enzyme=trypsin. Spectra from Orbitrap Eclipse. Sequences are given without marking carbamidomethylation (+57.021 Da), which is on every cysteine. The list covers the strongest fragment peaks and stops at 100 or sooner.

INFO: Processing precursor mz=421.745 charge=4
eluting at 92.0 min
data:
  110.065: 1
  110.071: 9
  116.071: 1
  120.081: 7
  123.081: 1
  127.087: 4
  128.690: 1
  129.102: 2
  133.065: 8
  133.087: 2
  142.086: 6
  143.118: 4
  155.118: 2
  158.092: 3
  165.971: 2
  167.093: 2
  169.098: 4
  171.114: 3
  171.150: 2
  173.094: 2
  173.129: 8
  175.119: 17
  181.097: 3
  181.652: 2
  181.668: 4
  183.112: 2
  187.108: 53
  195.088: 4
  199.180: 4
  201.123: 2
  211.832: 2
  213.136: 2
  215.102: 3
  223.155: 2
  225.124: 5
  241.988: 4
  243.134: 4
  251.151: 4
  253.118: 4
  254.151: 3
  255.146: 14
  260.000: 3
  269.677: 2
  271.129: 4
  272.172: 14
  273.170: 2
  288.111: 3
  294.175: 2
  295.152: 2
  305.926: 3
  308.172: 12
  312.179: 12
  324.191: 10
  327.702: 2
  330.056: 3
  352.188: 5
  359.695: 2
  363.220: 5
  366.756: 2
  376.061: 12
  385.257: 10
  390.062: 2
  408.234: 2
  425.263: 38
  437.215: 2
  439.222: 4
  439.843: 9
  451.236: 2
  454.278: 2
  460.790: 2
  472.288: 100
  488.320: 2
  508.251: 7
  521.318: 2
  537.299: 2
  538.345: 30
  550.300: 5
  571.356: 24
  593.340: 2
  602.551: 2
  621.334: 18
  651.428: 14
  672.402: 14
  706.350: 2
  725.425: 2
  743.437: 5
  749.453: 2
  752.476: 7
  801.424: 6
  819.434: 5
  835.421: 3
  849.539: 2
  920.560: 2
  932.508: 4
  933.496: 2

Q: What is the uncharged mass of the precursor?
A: 1682.951 Da, obtained as 4 × (m/z − 1.00728).

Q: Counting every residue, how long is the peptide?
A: The peptide has 15 residues.

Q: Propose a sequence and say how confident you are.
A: DVLGHIEAPTLILHR
Match confidence: 0.99
Alternative assignments: none

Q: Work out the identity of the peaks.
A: 175.12: y1 | 312.18: y2 | 425.26: y3 | 213.14: y3^2 | 538.35: y4 | 269.68: y4^2 | 651.43: y5 | 752.48: y6 | 849.54: y7 | 920.56: y8 | 460.79: y8^2 | 215.10: b2 | 835.42: b8 | 158.09: y1-NH3 | 295.15: y2-NH3 | 408.23: y3-NH3 | 521.32: y4-NH3 | 187.11: a2 | 308.17: LGH internal | 437.22: GHIE internal | 110.07: imm. H

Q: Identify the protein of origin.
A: Bifunctional lipase/adenylate cyclase LipJ (lipJ, O07732), residues 219 to 233.

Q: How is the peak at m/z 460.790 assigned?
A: Ion y8^2 is the peak at m/z 460.790: the last 8 residues (APTLILHR), charge 2+.

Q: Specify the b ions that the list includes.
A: b2 and b8.

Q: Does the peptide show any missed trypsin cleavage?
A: Missed cleavages: none.